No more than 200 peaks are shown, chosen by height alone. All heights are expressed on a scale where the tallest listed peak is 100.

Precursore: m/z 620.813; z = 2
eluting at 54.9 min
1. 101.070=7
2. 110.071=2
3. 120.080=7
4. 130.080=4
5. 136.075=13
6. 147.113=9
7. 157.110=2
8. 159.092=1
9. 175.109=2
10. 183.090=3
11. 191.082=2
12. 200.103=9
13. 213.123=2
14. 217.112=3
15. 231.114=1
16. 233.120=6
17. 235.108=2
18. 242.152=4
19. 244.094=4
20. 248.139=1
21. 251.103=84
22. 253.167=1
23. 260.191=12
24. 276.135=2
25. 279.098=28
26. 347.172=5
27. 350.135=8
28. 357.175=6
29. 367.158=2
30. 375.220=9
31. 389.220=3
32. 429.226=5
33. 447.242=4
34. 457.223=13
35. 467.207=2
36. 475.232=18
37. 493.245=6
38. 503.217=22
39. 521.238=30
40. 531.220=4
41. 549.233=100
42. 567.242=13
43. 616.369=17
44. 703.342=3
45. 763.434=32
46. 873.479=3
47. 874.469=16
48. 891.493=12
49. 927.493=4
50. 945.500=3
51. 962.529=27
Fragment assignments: 147.113 [y1 +K], 375.220 [y3 +DL], 616.369 [y5 +LQ], 763.434 [y6 +F], 891.493 [y7 +Q], 962.529 [y8 +A], 279.098 [b2 +DY], 350.135 [b3 +A], 873.479 [y7-18], 874.469 [y7-17], 945.500 [y8-17], 251.103 [a2], 200.103 [internal-AQ], 235.108 [internal-YA], 242.152 [internal-LQ], 244.094 [internal-QD], 248.139 [internal-QF-28], 276.135 [internal-QF], 347.172 [internal-AQF], 357.175 [internal-LQD], 389.220 [internal-QFL], 101.070 [immonium Q], 120.080 [immonium F], 136.075 [immonium Y]
Sequences that fit:
- DYAQFLQDLK 0.99
Modifications: none; Chemical formula: C57H85N13O18; Share of listed intensity explained: 54%; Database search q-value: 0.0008; Measured neutral mass: 1239.611 Da; Order not shown by the fragments: D1-Y2, L6-Q7, D8-L9

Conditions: Protease for the digest: trypsin.